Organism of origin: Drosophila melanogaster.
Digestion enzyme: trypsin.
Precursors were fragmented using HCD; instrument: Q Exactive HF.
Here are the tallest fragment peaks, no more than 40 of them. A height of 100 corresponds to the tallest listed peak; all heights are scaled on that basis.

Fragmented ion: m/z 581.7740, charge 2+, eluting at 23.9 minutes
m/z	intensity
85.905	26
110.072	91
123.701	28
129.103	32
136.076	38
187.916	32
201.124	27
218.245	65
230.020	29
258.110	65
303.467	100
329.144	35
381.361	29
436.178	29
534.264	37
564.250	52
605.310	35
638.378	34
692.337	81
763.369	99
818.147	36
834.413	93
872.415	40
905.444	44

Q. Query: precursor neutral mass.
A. 1161.533 Da, obtained as 2 × (m/z − 1.00728).

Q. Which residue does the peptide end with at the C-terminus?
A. Residue: arginine (R).

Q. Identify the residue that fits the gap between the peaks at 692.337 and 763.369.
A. Spacing 71.032 -> alanine (A), residue mass 71.037.

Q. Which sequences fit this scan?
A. DAAAAASASASNR
Reliability: 99%

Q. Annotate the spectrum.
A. 534.264 (y5) | 605.310 (y6) | 692.337 (y7) | 763.369 (y8) | 834.413 (y9) | 905.444 (y10) | 258.110 (b3) | 329.144 (b4)

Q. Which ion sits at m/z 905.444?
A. The identity of the m/z 905.444 peak is y10: the last 10 residues (AAASASASNR), charge 1+.

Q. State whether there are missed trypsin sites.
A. Zero.

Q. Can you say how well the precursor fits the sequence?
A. The m/z should be 581.7760 in theory, so the error is -3.4 ppm.